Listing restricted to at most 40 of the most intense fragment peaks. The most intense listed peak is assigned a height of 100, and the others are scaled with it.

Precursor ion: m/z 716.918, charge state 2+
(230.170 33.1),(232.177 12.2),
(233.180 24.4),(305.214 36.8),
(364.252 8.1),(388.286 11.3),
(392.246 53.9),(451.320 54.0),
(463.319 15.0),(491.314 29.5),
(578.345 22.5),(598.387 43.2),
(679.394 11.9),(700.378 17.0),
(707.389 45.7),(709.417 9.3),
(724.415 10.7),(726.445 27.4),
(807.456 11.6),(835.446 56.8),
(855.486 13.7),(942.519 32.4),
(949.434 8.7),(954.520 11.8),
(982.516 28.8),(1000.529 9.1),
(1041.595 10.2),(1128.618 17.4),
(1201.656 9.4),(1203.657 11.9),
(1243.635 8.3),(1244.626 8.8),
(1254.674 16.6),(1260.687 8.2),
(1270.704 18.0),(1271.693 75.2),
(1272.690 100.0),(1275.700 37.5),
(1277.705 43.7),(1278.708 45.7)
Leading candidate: [+304.2071]-SVSEQFK[+304.2071] (0.99)
PTMs: a TMTpro tag on the N-terminus and a TMTpro tag on K7; Calculated monoisotopic mass: 1431.8219 Da; Intensity explained: 50%; Bonds covered: 6 of 6; From protein: ATPase GET3 (GET3, O43681)
Ion assignments:
ion	m/z
y1	451.320
y2	598.387
y3	726.445
y4	855.486
y5	942.519
y6	1041.595
b1	392.246
b2	491.314
b3	578.345
b4	707.389
b5	835.446
b6	982.516
y3-NH3	709.417
a1	364.252
a2	463.319
a4	679.394
a5	807.456
a6	954.520
whole tag	305.214

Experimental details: Sampled organism(s): Homo sapiens. Cleaved with trypsin. Fragmented using HCD.